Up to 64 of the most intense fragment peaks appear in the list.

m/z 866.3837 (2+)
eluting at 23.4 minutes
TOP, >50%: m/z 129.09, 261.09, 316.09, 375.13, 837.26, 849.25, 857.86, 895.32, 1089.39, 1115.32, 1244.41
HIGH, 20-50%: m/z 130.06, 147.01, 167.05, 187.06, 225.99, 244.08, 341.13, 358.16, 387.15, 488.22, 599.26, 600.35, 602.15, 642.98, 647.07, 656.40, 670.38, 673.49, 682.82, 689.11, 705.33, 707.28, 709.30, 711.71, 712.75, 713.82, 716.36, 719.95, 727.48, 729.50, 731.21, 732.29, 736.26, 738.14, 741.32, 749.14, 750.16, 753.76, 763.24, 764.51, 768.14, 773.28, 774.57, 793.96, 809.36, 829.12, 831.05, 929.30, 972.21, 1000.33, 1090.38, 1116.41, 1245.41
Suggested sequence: ADEAQQH[+57.0215]YDEINNK
How sure: 90%
Modifications: carbamidomethylation on H7
Calculated monoisotopic mass: 1730.7496 Da
Mass error: +1.9 ppm
Intensity explained: 47%
Backbone bonds with an ion: 12 of 13
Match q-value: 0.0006
From protein: Tropomyosin (A0A913Y901)
Organism: Exaiptasia diaphana
Measured neutral mass: 1730.753 Da
Peak assignments: 129.09 -> y1-H2O; 147.01 -> y1; 187.06 -> b2; 261.09 -> y2; 316.09 -> b3; 375.13 -> y3; 387.15 -> b4; 488.22 -> y4; 599.26 -> y5-H2O; 673.49 -> y10++; 709.30 -> y11++; 732.29 -> y6; 736.26 -> b12++; 773.28 -> y12++; 831.05 -> y13++; 837.26 -> b7; 895.32 -> y7; 1000.33 -> b8; 1089.39 -> y8; 1090.38 -> y8 iso1; 1115.32 -> b9; 1116.41 -> b9 iso1; 1244.41 -> b10; 1245.41 -> b10 iso1

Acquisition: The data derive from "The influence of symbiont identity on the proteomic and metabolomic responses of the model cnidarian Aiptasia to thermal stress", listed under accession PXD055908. The specimen is from Exaiptasia diaphana. Experimental condition: material: host tissue fraction (symbionts removed). Proteins were subjected to digestion with trypsin. The mass spectrometer used was Orbitrap Fusion Lumos, with HCD as the fragmentation method. MS2 resolution: low (0.5 m/z tolerance).